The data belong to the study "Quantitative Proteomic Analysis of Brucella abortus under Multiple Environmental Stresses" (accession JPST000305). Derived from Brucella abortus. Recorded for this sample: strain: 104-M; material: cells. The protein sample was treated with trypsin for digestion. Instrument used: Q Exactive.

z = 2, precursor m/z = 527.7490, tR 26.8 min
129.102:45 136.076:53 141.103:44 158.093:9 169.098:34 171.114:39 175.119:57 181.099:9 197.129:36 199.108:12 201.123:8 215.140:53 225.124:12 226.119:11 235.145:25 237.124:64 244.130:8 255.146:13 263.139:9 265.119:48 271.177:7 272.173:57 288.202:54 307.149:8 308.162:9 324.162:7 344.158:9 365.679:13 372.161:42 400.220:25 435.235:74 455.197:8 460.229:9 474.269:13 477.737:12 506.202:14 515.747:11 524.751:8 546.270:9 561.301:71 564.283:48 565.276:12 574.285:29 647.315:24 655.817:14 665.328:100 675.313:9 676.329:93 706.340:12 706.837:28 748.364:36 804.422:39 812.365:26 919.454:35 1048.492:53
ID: ELM[+15.9949]TEYPR
Estimated probability: 99%
Close rivals: none
Formula: C45H71N11O16S | Theoretical neutral mass: 1053.4801 Da | Precursor mass error: +3.2 ppm | Bonds covered: 6 of 7 | Observed mass: 1053.483 Da | Residues the ladder does not order: E1-L2
Fragment assignments:
- y1, 175.119
- y2, 272.173
- y3, 435.235
- y4, 564.283
- y5, 665.328
- y6, 812.365
- y1-NH3, 158.093
- y2-NH3, 255.146
- y4-H2O, 546.270
- y5-H2O, 647.315
- y5-H2O++, 324.162
- y6-CH4SO, 748.364
- b2-H2O, 225.124
- b3-H2O, 372.161
- a2, 215.140
- Imm-Y, 136.076